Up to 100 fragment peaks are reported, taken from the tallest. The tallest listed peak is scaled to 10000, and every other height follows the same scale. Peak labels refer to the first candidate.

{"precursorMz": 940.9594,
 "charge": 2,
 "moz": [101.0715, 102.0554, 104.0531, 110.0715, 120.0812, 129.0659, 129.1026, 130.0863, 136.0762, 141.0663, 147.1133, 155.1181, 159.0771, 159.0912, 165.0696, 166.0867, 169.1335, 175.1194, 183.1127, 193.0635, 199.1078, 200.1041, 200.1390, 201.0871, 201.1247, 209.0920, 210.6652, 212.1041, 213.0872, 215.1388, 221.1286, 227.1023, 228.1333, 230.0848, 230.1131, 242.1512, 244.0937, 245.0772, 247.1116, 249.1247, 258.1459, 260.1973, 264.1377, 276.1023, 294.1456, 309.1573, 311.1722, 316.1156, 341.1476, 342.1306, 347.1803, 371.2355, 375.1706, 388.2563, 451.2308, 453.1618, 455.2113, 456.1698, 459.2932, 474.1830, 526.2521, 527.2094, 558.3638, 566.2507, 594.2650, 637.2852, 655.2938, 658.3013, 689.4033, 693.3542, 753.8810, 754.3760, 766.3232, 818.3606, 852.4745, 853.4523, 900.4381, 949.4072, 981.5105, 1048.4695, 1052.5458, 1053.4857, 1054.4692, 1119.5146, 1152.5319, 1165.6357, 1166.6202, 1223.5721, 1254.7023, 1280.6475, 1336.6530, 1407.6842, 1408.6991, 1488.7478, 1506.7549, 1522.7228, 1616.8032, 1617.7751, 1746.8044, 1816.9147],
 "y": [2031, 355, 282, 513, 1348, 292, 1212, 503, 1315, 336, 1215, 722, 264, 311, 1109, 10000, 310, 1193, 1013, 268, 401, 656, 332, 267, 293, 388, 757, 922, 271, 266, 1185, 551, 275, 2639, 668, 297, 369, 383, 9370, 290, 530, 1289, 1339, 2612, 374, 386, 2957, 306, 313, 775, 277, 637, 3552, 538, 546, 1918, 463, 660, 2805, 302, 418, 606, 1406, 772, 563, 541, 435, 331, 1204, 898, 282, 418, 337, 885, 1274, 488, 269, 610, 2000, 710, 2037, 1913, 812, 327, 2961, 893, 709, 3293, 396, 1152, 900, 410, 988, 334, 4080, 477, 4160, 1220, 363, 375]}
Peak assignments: y1 +K 147.1133; y2 +L 260.1973; y3 +Q 388.2563; y4 +A 459.2932; y5 +V 558.3638; y6 +M 689.4033; y7 +Y 852.4745; y8 +E 981.5105; y9 +A 1052.5458; y10 +L 1165.6357; y11 +D 1280.6475; y13 +PE 1506.7549; y13(2+) 753.8810; b2 +VM[Oxidation] 247.1116; b3 +Q 375.1706; y1-H2O 129.1026; y1-NH3 130.0863; y13-H2O 1488.7478; y14-H2O 1616.8032; y14-NH3 1617.7751; b2-CH4SO 183.1127; b3-CH4SO 311.1722; int(PED) 342.1306; int(PEDL) 455.2113; int(PEDLA) 526.2521; int(PEDLAE) 655.2938; imm Q 101.0715; imm E 102.0554; imm M 104.0531; imm Y 136.0762; y13(2+) 13C 754.3760
Likeliest peptide: VM[Oxidation]QPEDLAEYMVAQLK
ID confidence: 99%
Mods: oxidation on M2
Precursor mass error: -0.9 ppm
Explained intensity: 46%
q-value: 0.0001
From protein: Uncharacterized oxidoreductase YoxD (yoxD, P14802)
Measured neutral mass: 1879.904 Da

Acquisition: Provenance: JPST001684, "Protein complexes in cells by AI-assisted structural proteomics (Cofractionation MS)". Sample: Bacillus subtilis subsp. subtilis str. 168. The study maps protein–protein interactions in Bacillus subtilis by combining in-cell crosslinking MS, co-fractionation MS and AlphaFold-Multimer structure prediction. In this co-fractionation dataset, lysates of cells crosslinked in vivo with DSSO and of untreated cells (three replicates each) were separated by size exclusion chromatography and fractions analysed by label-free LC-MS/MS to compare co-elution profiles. Sample conditions: strain: 168. Cleaved with trypsin. Measured on Q Exactive.